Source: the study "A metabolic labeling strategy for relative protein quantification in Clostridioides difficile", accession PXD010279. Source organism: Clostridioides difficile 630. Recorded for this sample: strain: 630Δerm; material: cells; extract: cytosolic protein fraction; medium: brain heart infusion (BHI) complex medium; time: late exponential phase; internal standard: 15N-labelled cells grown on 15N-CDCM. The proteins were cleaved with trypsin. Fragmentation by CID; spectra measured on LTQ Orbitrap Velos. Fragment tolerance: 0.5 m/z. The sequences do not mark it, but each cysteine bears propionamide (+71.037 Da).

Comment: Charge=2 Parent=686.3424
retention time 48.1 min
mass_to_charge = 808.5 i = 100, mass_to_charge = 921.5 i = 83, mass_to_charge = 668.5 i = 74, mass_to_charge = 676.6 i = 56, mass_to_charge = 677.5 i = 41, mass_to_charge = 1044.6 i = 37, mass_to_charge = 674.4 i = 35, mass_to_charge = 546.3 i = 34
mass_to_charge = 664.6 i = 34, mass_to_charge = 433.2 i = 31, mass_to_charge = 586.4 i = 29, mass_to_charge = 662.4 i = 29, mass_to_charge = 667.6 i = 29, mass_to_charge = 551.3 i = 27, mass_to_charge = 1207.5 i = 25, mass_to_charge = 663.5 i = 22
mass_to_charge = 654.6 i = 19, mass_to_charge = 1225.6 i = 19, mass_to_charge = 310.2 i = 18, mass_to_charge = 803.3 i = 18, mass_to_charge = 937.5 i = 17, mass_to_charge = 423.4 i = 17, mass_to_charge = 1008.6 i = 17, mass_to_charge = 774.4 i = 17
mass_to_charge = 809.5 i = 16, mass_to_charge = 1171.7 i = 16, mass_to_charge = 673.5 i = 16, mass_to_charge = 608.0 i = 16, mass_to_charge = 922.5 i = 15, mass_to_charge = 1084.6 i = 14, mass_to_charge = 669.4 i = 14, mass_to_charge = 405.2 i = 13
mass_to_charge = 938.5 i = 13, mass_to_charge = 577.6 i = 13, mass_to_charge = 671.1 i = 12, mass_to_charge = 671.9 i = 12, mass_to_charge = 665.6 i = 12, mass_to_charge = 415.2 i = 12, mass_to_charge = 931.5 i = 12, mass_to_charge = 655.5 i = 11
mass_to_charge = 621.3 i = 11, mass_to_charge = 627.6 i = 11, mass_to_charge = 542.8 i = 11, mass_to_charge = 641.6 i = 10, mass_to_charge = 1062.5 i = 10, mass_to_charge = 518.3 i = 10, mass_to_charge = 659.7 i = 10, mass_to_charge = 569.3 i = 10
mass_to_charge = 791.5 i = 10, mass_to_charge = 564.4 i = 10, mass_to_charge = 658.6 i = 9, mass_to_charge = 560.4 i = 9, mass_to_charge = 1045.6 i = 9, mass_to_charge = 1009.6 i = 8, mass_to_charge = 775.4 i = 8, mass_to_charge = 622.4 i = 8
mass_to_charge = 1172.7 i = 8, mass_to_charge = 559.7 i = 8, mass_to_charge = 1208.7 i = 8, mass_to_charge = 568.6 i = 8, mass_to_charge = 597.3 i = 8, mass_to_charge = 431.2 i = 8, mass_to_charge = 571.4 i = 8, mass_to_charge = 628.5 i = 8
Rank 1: EASYLQEQLYK [very strong]
Error: -1.1 ppm
Share of listed intensity explained: 48%
Bond coverage: 8 of 10
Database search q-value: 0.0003
Protein's organism: Clostridioides difficile
Fragment ions:
310.2: y2
423.4: y3
433.2: b4-H2O
542.8: y8^2+
546.3: b5-H2O
551.3: y4
564.4: b5
586.4: y9^2+
662.4: y5-H2O
674.4: b6-H2O
808.5: y6
809.5: y6 13C
921.5: y7
922.5: y7 13C
931.5: b8-H2O
1044.6: b9-H2O
1045.6: b9-H2O 13C
1062.5: b9
1084.6: y8
1171.7: y9
1172.7: y9 13C
1207.5: b10-H2O
1225.6: b10